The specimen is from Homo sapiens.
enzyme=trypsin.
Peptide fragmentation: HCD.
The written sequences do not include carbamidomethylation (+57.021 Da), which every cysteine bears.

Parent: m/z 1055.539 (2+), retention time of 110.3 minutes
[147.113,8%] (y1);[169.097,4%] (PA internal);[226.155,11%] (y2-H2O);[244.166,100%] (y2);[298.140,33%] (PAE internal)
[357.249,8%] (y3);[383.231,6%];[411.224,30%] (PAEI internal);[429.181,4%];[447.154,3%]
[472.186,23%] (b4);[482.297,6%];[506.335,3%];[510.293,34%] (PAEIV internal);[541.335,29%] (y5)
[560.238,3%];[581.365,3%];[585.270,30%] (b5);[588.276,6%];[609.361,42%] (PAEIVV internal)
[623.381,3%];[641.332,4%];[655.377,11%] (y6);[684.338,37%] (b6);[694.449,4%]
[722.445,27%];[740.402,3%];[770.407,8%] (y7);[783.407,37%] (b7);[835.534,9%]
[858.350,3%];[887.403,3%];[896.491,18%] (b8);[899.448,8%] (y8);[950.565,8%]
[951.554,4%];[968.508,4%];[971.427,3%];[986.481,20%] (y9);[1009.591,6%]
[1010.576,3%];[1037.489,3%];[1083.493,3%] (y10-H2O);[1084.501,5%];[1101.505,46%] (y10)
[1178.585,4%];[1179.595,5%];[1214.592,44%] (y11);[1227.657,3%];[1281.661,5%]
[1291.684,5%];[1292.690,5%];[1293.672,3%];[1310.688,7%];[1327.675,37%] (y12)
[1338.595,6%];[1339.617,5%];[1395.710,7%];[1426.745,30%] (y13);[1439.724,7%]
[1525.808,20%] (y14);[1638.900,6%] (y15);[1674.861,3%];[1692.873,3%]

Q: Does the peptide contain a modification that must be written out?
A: Yes. Modification entry: carbamylation on the N-terminus.

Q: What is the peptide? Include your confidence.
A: (+43.01)-MPAEIVVLLDSEDNPSLPK
Match confidence: 99%